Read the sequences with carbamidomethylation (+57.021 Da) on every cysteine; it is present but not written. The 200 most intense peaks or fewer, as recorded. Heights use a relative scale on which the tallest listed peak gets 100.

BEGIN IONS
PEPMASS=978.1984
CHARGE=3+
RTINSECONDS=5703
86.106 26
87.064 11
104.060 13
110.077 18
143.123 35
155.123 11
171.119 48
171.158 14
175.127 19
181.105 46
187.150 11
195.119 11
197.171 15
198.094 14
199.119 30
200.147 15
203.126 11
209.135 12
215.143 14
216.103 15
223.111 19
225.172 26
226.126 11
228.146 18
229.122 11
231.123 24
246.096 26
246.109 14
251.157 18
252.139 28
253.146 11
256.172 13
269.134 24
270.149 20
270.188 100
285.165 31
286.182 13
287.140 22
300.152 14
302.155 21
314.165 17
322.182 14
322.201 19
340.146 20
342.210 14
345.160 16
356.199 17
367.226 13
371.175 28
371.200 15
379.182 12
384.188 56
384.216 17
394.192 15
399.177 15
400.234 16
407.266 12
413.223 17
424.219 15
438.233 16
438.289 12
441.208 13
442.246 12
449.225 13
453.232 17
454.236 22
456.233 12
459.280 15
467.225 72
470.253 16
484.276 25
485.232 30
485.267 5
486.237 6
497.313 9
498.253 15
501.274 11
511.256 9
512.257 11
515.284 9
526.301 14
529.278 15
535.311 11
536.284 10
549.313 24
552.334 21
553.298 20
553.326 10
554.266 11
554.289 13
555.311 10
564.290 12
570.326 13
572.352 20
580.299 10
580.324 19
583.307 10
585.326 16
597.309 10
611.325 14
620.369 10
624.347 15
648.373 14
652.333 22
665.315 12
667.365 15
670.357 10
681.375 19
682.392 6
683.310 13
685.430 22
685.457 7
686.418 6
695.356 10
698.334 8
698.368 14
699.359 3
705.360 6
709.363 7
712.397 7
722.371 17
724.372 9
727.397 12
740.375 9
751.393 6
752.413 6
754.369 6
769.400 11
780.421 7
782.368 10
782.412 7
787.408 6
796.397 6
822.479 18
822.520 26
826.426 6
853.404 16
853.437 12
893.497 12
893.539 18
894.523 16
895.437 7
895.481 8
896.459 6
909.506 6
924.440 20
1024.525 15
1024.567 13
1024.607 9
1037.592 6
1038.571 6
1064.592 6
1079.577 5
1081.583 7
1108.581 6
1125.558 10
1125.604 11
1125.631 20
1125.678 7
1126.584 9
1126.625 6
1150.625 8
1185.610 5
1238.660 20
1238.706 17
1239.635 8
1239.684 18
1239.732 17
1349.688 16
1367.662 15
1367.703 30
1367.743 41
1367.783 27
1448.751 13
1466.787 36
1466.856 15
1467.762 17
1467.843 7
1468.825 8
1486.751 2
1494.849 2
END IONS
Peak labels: a2 (143.123); b2 (171.119); int. PTA-18 (252.139); int. PTA-18 M+1 (253.146); int. PTA (270.149); b3 (270.188); int. TAN (287.140); int. AVE (300.152); int. AHL (322.182); int. MAH (340.146); int. VMN (345.160); int. PTAN (384.188); y4-17 (442.246); int. MAHL (453.232); int. MNIP (456.233); y4 (459.280); int. PTANT (485.232); int. PTANT M+1 (486.237); y10-18^2+ (554.289); y5-17 (555.311); y5 (572.352); b6-17 (597.309); y11-17^2+ (611.325); y6 (685.430); b7 (727.397); y7 (822.479); y8 (893.539); y9 (1024.567); y10-17 (1108.581); y10 (1125.631); y10 M+1 (1126.625); y11 (1238.706); y12-18 (1349.688); y12 (1367.743); b15-18 (1448.751); b15 (1466.787)
Proposed sequence: GIVVMNIPTANTIAAVELTMAHLINAVR (0.90)
Chemical formula: C129H222N36O37S2 | Monoisotopic mass: 2931.6038 Da | Precursor error: -10.4 ppm | Share of listed intensity explained: 28% | Bond coverage: 13 of 27 | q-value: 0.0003 | Precursor neutral mass: 2931.573 Da | Order not fixed by the main ion series: G1-I2, V4-I7, P8-A15, N25-R28

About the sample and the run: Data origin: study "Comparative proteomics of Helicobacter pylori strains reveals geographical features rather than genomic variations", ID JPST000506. Sample details: organism: Helicobacter pylori. Protein digestion was performed with trypsin.